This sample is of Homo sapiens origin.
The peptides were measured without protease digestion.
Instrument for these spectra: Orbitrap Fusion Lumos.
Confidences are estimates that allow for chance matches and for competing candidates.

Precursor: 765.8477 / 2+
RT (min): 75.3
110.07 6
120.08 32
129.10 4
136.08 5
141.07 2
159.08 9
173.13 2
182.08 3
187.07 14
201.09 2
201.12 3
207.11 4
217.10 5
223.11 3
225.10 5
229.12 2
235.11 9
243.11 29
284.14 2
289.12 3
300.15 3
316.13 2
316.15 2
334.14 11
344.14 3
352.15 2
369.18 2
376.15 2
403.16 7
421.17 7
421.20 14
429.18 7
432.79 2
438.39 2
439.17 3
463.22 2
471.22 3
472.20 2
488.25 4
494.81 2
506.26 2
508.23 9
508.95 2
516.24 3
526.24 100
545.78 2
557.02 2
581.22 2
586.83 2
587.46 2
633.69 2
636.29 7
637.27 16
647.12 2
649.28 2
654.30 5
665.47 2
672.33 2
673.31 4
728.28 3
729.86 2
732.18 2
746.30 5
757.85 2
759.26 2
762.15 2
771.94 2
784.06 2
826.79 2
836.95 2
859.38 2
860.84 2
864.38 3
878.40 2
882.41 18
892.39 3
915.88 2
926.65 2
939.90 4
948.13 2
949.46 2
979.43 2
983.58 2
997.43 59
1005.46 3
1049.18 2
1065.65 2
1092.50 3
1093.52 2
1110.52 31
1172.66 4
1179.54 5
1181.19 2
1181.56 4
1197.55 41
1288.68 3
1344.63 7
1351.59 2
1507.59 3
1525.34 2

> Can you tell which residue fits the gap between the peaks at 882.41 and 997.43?
They sit 115.02 apart, and that matches aspartate (D) (residue mass 115.03).

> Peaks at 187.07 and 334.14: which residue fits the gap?
The gap comes to 147.07. The residue that fits is phenylalanine (F), residue mass 147.07.

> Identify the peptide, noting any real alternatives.
GEFSLDDLQPWHS - 0.99

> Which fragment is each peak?
110.07 is imm. H, 120.08 is imm. F, 159.08 is a2, 173.13 is SL-CO internal, 187.07 is b2, 201.12 is SL internal, 207.11 is FS-CO internal, 217.10 is FS-H2O internal, 225.10 is y2-H2O, 229.12 is LD internal, 235.11 is FS internal, 243.11 is y2, 284.14 is PW internal, 316.13 is b3-H2O, 316.15 is SLD internal, 334.14 is b3, 344.14 is LDD internal, 403.16 is b4-H2O, 421.17 is b4, 421.20 is PWH internal, 429.18 is y3, 463.22 is FSLD internal, 472.20 is DDLQ internal, 508.23 is y4-H2O, 516.24 is b5-H2O, 526.24 is y4, 636.29 is y5-H2O, 637.27 is y5-NH3, 649.28 is b6, 654.30 is y5, 746.30 is b7-H2O, 859.38 is b8-H2O, 882.41 is y7, 979.43 is y8-H2O, 997.43 is y8, 1005.46 is b9, 1092.50 is y9-H2O, 1110.52 is y9, 1179.54 is y10-H2O, 1197.55 is y10, 1344.63 is y11